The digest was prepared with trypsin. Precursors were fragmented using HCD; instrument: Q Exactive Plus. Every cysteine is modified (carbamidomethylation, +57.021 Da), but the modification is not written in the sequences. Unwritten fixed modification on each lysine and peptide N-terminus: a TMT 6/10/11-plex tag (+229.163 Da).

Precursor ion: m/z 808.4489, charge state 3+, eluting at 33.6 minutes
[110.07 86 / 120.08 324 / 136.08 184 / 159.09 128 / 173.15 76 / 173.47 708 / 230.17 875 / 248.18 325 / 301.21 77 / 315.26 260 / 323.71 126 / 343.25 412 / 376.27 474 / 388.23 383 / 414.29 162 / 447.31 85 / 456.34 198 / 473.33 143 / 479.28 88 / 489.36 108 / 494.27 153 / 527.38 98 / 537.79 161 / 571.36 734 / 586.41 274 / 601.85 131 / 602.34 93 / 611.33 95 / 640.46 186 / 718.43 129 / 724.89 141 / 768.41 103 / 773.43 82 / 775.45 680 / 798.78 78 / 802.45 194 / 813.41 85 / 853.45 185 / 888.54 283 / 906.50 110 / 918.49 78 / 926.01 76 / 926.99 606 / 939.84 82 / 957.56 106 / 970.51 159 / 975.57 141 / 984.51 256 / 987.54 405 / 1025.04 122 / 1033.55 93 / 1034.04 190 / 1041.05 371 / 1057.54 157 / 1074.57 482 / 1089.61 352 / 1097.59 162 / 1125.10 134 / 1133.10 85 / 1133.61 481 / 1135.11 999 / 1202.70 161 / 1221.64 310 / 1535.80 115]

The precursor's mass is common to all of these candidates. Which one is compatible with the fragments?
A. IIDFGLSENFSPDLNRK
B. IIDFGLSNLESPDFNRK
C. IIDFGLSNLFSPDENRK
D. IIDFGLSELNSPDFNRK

C, i.e. IIDFGLSNLFSPDENRK.

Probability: 99%
Assigned peaks: 376.27 (y1) | 323.71 (y3++) | 388.23 (y4++) | 987.54 (y6) | 494.27 (y6++) | 1074.57 (y7) | 537.79 (y7++) | 1221.64 (y8) | 611.33 (y8++) | 724.89 (y10++) | 1535.80 (y11) | 768.41 (y11++) | 853.45 (y13++) | 926.99 (y14++) | 984.51 (y15++) | 1041.05 (y16++) | 343.25 (b1) | 456.34 (b2) | 571.36 (b3) | 718.43 (b4) | 775.45 (b5) | 888.54 (b6) | 975.57 (b7) | 1089.61 (b8) | 1202.70 (b9) | 970.51 (y6-NH3) | 1057.54 (y7-NH3) | 918.49 (y14-NH3++) | 957.56 (b7-H2O) | 315.26 (a1) | 802.45 (prec-H2O+++) | 120.08 (imm(F)) | 230.17 (intact tag)